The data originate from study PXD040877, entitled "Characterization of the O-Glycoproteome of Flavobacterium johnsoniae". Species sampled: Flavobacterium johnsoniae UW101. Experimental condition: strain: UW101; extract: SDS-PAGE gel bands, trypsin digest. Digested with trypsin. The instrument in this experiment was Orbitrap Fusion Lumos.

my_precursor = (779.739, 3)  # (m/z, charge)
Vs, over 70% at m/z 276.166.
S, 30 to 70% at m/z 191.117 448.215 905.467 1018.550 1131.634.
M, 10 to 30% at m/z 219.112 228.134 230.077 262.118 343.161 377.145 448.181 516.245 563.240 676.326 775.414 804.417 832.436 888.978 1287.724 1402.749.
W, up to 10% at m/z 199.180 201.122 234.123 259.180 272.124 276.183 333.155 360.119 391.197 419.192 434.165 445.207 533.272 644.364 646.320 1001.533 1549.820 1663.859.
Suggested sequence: AFNDILNFDGVILTKLDGDTR
Chance of being right: 0.99
Theoretical neutral mass: 2336.2012 Da
Bonds covered: 16 of 20
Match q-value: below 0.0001
From protein: Signal recognition particle protein (ffh, A5FNE4)
Position in protein: 234-254
Measured neutral mass: 2336.195 Da
Stretches of unproven order: A1-F2, G10-V11, G18-D19, T20-R21
Fragment assignments:
- a2, 191.117
- b2, 219.112
- LN internal, 228.134
- ND internal, 230.077
- FN-CO internal, 234.123
- FN internal, 262.118
- DGV internal, 272.124
- y2, 276.166
- b3, 333.155
- NDI internal, 343.161
- FND internal, 377.145
- FDGV internal, 419.192
- NFDG internal, 434.165
- b4, 448.181
- y4, 448.215
- y5, 563.240
- y12^2, 644.364
- y6, 676.326
- y14^2, 775.414
- y7, 804.417
- y15^2, 832.436
- y16^2, 888.978
- y8, 905.467
- y9-NH3, 1001.533
- y9, 1018.550
- y10, 1131.634
- y12, 1287.724
- y13, 1402.749
- y14, 1549.820
- y15, 1663.859